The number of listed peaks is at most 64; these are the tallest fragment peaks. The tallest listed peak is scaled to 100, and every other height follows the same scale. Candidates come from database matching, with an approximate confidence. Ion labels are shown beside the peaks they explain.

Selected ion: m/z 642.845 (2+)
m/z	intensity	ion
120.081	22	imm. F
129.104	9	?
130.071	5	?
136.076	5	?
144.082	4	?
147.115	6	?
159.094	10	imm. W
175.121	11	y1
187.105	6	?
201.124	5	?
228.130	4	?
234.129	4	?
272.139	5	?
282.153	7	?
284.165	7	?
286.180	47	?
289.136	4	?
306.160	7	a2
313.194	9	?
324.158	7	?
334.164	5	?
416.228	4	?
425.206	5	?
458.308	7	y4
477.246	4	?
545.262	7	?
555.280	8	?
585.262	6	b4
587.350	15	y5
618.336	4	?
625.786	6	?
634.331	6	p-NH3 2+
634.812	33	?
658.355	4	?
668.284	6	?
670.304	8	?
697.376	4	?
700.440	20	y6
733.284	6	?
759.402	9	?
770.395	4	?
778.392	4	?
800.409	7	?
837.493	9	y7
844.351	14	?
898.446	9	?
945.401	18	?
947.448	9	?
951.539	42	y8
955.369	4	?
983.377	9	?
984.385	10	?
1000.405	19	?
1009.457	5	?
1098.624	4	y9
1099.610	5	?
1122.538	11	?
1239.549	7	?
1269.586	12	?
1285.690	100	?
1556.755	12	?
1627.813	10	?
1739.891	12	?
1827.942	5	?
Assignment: WFNHIEALVR
Reliability: 99%
Alternative assignments: none found
PTMs: none; Chemical formula: C61H89N17O14; Protein's organism: Cucumis melo; Precursor neutral mass: 1283.675 Da; Order not fixed by the main ion series: A7-V9

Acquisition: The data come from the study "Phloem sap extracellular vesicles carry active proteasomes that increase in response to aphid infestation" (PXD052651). Sample species: Cucumis melo var. momordica. Recorded for this sample: material: phloem sap extracellular vesicles. The enzyme used for digestion was trypsin. Spectrometer: TripleTOF 5600.